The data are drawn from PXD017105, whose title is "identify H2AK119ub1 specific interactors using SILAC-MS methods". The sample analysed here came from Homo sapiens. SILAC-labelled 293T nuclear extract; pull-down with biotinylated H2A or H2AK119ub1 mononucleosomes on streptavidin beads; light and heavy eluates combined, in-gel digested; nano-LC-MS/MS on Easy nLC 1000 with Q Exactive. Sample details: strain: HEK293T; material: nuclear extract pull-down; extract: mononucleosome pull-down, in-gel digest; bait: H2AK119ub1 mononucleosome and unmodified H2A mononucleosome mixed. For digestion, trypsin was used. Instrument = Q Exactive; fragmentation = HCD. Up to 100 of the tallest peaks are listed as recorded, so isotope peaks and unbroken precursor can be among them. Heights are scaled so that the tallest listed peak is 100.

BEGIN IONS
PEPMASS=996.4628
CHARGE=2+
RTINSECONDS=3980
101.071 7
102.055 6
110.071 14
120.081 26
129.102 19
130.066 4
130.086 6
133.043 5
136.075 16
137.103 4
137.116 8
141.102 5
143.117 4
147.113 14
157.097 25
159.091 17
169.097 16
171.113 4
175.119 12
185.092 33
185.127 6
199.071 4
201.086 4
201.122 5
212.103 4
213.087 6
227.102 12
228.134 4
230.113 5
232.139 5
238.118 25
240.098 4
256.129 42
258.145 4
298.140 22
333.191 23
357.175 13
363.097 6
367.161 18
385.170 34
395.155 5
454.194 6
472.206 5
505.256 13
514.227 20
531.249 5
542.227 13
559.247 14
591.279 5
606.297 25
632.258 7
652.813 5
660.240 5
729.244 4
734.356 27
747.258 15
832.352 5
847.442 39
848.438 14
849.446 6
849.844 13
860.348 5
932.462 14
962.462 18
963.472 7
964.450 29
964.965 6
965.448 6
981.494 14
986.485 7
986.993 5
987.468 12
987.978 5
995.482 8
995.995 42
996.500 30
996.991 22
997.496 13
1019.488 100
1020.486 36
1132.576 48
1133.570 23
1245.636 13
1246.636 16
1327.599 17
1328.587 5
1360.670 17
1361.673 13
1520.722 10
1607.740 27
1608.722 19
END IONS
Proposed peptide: no peptide assigned
Precursor neutral mass: 1990.911 Da